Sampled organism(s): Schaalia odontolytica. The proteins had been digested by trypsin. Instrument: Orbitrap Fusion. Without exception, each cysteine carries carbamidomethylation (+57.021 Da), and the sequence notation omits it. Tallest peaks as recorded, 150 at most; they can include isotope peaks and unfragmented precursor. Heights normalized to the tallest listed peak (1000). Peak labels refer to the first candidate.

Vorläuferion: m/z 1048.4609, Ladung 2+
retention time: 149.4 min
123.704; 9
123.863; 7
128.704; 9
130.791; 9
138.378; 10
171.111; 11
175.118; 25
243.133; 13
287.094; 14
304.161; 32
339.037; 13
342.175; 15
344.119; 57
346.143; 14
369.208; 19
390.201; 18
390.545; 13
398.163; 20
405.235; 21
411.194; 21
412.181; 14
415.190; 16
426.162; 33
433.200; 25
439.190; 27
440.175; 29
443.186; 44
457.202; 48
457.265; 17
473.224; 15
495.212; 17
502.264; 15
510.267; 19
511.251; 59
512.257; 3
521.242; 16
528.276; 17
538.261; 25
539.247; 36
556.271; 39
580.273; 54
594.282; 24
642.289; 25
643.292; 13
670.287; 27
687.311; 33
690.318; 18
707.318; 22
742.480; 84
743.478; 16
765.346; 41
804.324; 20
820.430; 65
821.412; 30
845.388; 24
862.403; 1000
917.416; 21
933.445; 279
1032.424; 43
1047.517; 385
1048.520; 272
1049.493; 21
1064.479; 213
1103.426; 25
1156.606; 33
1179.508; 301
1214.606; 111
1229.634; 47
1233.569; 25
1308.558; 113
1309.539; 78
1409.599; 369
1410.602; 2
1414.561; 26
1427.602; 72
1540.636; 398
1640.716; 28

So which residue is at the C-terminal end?
R (arginine).

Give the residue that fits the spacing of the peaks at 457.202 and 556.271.
Gap: 99.069 | Match: valine (V) | Residue mass: 99.068

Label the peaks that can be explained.
- y(1), 175.118
- y(2), 304.161
- y(3), 433.200
- y(4), 580.273
- y(6), 765.346
- y(7), 862.403
- y(8), 933.445
- y(9), 1064.479
- y(10), 1179.508
- y(11), 1308.558
- y(12), 1409.599
- y(13), 1540.636
- b(2), 171.111
- b(4), 342.175
- b(5), 457.202
- b(6), 556.271
- b(7), 687.311
- b(10), 1032.424
- y(3)-H2O, 415.190
- y(5)-H2O, 690.318
- b(5)-H2O, 439.190
- b(5)-NH3, 440.175
- b(6)-H2O, 538.261
- b(6)-NH3, 539.247
- b(7)-NH3, 670.287
- a(6), 528.276
- internal GGND, 344.119
- internal DVM, 346.143
- y(12) isotope, 1410.602

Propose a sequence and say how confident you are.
{"IGGNDVMTEDMAPGQFEER": "99%"}

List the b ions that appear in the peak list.
b2, b4, b5, b6, b7 and b10.

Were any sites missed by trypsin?
No missed cleavages.